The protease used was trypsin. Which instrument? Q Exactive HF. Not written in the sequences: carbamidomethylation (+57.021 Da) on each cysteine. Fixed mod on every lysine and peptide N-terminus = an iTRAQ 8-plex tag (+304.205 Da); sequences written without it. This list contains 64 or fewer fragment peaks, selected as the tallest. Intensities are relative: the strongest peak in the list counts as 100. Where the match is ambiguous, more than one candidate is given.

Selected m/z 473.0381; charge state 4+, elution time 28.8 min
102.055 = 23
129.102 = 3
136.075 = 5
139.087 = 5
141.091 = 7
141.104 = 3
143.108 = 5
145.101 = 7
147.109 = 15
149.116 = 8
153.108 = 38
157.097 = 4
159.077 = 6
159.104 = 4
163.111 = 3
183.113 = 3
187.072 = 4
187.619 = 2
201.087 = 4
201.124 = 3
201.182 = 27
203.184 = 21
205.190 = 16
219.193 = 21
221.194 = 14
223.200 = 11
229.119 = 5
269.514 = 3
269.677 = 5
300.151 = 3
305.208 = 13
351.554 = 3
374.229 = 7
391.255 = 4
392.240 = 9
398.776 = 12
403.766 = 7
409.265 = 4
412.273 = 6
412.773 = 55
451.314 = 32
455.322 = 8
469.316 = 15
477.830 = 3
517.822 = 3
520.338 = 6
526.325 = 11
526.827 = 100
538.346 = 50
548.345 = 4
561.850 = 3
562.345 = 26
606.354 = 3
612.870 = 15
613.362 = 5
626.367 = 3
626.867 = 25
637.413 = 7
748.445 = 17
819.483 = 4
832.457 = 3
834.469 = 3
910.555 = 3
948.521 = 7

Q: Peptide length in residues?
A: 9 residues in total.

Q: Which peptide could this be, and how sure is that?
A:
* SKLDAEVSK: 99%

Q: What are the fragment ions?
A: {"102.055": "E immonium", "159.077": "int. DA-CO", "187.072": "int. DA", "201.087": "int. AE", "269.677": "y2++", "300.151": "int. LDA", "305.208": "whole tag", "392.240": "b1", "403.766": "b2-H2O++", "412.773": "b2++", "451.314": "y1", "469.316": "b3++", "517.822": "b4-H2O++", "520.338": "y2-H2O", "526.827": "b4++", "538.346": "y2", "562.345": "b5++", "626.867": "b6++", "637.413": "y3", "748.445": "y4-H2O", "819.483": "y5-H2O"}

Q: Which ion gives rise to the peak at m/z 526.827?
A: m/z 526.827 is identified as b4++, representing the first 4 residues (SKLD), charge 2+.